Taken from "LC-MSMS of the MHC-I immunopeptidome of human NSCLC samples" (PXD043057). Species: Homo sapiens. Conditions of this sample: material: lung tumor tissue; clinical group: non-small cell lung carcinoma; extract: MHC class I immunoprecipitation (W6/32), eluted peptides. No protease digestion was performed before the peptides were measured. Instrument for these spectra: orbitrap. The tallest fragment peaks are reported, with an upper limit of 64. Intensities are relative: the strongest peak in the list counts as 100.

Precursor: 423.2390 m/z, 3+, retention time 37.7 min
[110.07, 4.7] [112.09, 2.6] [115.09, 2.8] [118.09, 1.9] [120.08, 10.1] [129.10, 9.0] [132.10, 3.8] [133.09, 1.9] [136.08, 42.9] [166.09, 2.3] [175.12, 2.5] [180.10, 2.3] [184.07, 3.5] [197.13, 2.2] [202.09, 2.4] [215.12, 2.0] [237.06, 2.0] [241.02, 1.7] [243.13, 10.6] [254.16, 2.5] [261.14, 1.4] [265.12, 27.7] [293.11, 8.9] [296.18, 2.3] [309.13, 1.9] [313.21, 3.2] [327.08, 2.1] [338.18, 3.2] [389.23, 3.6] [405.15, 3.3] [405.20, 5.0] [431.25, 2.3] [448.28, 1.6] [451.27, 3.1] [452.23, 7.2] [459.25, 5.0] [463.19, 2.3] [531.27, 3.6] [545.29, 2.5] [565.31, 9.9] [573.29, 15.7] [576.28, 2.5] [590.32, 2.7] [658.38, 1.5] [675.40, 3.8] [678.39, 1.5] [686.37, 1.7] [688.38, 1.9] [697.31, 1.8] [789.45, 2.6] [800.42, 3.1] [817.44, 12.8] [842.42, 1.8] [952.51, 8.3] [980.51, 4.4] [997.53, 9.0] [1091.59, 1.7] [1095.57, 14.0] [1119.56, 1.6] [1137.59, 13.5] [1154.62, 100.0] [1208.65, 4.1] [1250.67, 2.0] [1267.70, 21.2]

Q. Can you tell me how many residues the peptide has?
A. 9 residues in total.

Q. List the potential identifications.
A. RRYNINYRI
Match probability: 99%
Alternative assignments: none found

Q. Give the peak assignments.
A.
imm Y	136.08
precursor+	1267.70
b4-NH3+	573.29
b6+	817.44
y4+	565.31
a7+	952.51
b3-NH3+	459.25
b7+	980.51
y1+	132.10
b2+	313.21
y3+	451.27
b6-NH3+	800.42
b4+	590.32
imm R-NH3	112.09
a6+	789.45
b2-NH3+	296.18
b5-NH3+	686.37
a3+	448.28
y5+	678.39

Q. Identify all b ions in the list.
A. b2, b4, b6 and b7.

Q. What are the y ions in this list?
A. y1, y3, y4 and y5.